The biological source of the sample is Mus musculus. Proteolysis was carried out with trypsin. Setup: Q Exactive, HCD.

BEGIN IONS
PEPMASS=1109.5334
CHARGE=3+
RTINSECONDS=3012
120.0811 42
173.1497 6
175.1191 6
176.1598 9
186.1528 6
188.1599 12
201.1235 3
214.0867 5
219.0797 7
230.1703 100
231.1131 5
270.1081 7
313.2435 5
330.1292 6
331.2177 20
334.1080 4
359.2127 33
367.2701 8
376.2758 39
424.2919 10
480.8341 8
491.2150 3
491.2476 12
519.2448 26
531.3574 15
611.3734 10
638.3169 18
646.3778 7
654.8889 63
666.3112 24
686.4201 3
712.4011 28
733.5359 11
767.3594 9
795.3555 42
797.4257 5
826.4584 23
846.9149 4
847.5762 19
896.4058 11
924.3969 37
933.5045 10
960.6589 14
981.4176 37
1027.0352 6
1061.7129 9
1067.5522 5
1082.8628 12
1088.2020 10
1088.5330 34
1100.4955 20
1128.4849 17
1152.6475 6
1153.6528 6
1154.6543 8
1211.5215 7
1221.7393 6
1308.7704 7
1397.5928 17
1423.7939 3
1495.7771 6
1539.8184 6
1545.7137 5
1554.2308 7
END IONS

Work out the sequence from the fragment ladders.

The precursor ion at m/z 1109.5334 carries charge 3+, so its neutral mass is 3325.578 Da.

Reading from the C-terminal end, the y series starts at water plus a proton (19.018):
y1 376.2758: +357.2580 = K(+229.16)
y2 733.5359: +357.2601 = K(+229.16)
y3 847.5762: +114.0403 = N
y4 960.6589: +113.0827 = L/I
y5 1061.7129: +101.0540 = T
y6 1221.7393: +160.0264 = C(+57.02)
y7 1308.7704: +87.0311 = S
y8 1423.7939: +115.0235 = D
Remaining mass between the last y ion and MH+: 1902.79 = a stretch of undetermined residues

The b series goes from the N-terminus, and its starting value is a proton (1.007):
b1 359.2127: +358.2054 = E with the terminal +229.16
b2 519.2448: +160.0321 = C(+57.02)
b3 666.3112: +147.0664 = F
b4 795.3555: +129.0443 = E
b5 924.3969: +129.0414 = E
b6 981.4176: +57.0207 = G
b7 1128.4849: +147.0673 = F

Between the cleavages of b 1128.4849 and y 1423.7939, by the precursor mass: 775.31 = a stretch of undetermined residues

Combined: (tmt)-EC(cam)FEEGF{775.31}DSC(cam)TLNK(tmt)K(tmt). These steps give only the mass of each gap. Each L may be isoleucine.

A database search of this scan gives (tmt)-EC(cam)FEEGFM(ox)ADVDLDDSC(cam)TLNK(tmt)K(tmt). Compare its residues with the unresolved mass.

M(ox)ADVDLD weighs 775.306, for the gap of 775.31.
Total: 3325.576 Da calculated, 3325.578 Da from the precursor.

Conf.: 99%
Explained peaks: 376.2758 is y1; 733.5359 is y2; 367.2701 is y2++; 847.5762 is y3; 424.2919 is y3++; 960.6589 is y4; 480.8341 is y4++; 1061.7129 is y5; 531.3574 is y5++; 1221.7393 is y6; 611.3734 is y6++; 1308.7704 is y7; 654.8889 is y7++; 1423.7939 is y8; 712.4011 is y8++; 826.4584 is y10++; 933.5045 is y12++; 359.2127 is b1; 519.2448 is b2; 666.3112 is b3; 795.3555 is b4; 924.3969 is b5; 981.4176 is b6; 1128.4849 is b7; 646.3778 is y7-NH3++; 1211.5215 is b8-CH4SO; 1397.5928 is b10-CH4SO; 331.2177 is a1; 491.2476 is a2; 638.3169 is a3; 767.3594 is a4; 896.4058 is a5; 1100.4955 is a7; 1088.2020 is precursor-CH4SO+++; 219.0797 is internal M(ox)A; 330.1292 is internal DVD; 334.1080 is internal M(ox)AD; 120.0811 is imm F; 230.1703 is cleaved tag; 1088.5330 is precursor-CH4SO+++ M+1